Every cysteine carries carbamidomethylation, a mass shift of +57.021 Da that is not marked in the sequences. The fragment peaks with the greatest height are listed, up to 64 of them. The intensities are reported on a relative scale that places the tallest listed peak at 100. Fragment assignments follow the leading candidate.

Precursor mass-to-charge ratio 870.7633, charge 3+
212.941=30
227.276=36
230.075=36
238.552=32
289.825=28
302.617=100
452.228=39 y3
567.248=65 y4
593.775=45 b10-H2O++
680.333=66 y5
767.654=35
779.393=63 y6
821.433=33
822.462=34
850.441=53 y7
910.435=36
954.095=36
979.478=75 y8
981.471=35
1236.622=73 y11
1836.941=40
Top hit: KLWDQDIAM(ox)SAVGSIEAVLDYNR
Conf.: 0.90
Not ruled out: none
Modified residues: oxidation on M9; Chemical formula: C114H180N30O38S; Calculated mass: 2609.2796 Da; Error: -4.4 ppm; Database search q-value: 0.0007; Protein: mitochondrial processing peptidase (ASPBRDRAFT_52481, A0A1L9URW4); Precursor neutral mass: 2609.268 Da

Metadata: Sample species: Aspergillus brasiliensis CBS 101740. Sample details: strain: CBS 101740; material: conidia; treatment: untreated control; dose: 0 J/cm2. The sample was digested using trypsin. Instrument for these spectra: Q Exactive HF.